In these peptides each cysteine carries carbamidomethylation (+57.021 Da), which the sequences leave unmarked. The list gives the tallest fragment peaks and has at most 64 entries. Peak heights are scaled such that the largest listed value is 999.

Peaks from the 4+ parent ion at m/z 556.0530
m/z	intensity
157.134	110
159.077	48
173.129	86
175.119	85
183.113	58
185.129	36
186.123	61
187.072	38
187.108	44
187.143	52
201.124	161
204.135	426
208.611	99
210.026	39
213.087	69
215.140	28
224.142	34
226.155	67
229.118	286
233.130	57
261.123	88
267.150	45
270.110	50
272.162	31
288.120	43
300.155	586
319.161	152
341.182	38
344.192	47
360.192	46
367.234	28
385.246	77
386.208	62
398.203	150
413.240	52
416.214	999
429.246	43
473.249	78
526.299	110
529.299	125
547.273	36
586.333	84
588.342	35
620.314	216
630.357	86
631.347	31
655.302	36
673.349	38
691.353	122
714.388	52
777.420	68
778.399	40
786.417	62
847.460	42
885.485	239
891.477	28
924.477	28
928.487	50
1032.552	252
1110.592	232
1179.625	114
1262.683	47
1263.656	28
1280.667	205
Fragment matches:
157.13,internal-AL-CO
159.08,internal-DA-CO
185.13,internal-AL
186.12,y2-H2O
187.07,internal-DA
187.11,y2-NH3
187.14,internal-TI-CO
201.12,a2
204.14,y2
208.61,y4 2+
213.09,internal-PD
215.14,internal-TI
226.16,internal-PK
229.12,b2
233.13,internal-PY-CO
261.12,internal-PY
270.11,internal-PDG
272.16,a3
300.16,b3
319.16,y3
341.18,internal-PKD
360.19,internal-PYV
385.25,a4
398.20,y4-H2O
413.24,b4
416.21,y4
429.25,internal-KDGK
526.30,internal-PKDGK
529.30,y5
714.39,b13-NH3 2+
777.42,y7
847.46,y15-H2O 2+
924.48,y8
Possible sequences:
* LDALPKDGKPYVFFTIPDGK (prob. 0.99)
Formula: C106H161N23O29; Explained intensity: 63%; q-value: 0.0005; From protein: Glutamate--tRNA ligase, cytoplasmic (GUS1, P46655); Protein positions: 680-699; Species: Saccharomyces cerevisiae; Measured neutral mass: 2220.183 Da

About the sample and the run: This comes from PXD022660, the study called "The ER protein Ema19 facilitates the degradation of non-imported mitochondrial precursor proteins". Species in the dataset: Chlamydomonas reinhardtii and Saccharomyces cerevisiae. Sample details: material: cell lysate; medium: full medium with 2% glucose; extract: GFP-Trap co-immunoprecipitation, on-bead tryptic digest. Peptides were generated by digestion with trypsin. Acquired on Q Exactive HF. Processing: isotope clusters collapsed and converted to charge 1; other peaks left as measured.